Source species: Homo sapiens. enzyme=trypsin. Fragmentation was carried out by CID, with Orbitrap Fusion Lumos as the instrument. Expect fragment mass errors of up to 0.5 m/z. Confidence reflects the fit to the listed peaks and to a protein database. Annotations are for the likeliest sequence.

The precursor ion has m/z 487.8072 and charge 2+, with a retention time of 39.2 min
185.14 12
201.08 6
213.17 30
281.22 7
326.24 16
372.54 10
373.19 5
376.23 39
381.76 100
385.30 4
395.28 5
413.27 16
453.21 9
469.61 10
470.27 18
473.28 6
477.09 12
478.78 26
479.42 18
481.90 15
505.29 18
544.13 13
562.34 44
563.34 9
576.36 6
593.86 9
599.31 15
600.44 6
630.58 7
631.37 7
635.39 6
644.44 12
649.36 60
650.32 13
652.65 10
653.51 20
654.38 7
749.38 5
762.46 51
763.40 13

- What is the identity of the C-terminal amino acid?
  Lysine (K).

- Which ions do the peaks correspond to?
  - 185.14: a2+
- 213.17: b2+
- 326.24: b3+
- 376.23: y1+
- 381.76: y5++
- 385.30: a4+
- 395.28: b4-H2O+
- 413.27: b4+
- 470.27: b5+
- 478.78: precursor-H2O++
- 505.29: y2+
- 562.34: y3+
- 563.34: y3+ 13C
- 599.31: b6+
- 600.44: b6+ 13C
- 649.36: y4+
- 650.32: y4+ 13C
- 762.46: y5+
- 763.40: y5+ 13C

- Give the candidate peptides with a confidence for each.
  LVLSGEK(tmt), 99%

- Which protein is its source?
  Glutamate--cysteine ligase catalytic subunit (GCLC, P48506), residues 67 to 73 (other genes whose proteins hold it: 1).

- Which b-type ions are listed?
  b2, b3, b4, b5 and b6.